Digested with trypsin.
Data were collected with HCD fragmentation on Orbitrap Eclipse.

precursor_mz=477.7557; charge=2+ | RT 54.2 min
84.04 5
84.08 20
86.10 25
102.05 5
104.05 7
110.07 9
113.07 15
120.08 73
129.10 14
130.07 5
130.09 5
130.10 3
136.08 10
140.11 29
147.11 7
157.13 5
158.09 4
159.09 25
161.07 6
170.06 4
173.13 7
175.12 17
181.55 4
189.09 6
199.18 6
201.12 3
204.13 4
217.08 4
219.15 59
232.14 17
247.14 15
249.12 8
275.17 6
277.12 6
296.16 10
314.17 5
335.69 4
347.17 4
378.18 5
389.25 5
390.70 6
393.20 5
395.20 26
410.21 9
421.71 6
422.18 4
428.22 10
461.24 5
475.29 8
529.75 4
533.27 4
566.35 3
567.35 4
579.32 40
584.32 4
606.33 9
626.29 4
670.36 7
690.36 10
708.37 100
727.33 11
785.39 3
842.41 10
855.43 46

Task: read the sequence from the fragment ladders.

The neutral mass of the precursor (m/z 477.7557, 2+) is 953.497 Da.

For the y series, read from the C-terminus and start from water plus a proton (19.018):
y1 175.12: +156.10 = R
y2 232.14: +57.02 = G
y3 395.20: +163.06 = Y
y? 579.32: +184.12 = possibly A + L/I (order not shown)
y? 708.37: +129.05 = E
y? 855.43: +147.06 = F
From the last y ion to the intact peptide (MH+): 99.07 = V

Combined: VFE[184.12 Da]YGR. These steps give only the mass of each gap.

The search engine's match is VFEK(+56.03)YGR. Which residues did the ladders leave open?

The gap of 184.12 is K(+56.03), calculated 184.121.
Whole peptide: calculated 953.497 Da, measured 953.497.

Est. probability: 90%
Explained peaks: y1 = 175.12, y2 = 232.14, y3 = 395.20, y4 = 579.32, y5 = 708.37, y6 = 855.43, y6^2 = 428.22, b2 = 247.14, b6^2 = 390.70, y1-NH3 = 158.09, y3-NH3 = 378.18, y5-H2O = 690.36, a2 = 219.15, internal FE-CO = 249.12, internal FE = 277.12, internal EK(+56.03)-H2O = 296.16, internal EK(+56.03) = 314.17, internal FEK(+56.03) = 461.24, immonium E-H2O = 84.04, immonium E = 102.05, immonium F = 120.08, immonium Y = 136.08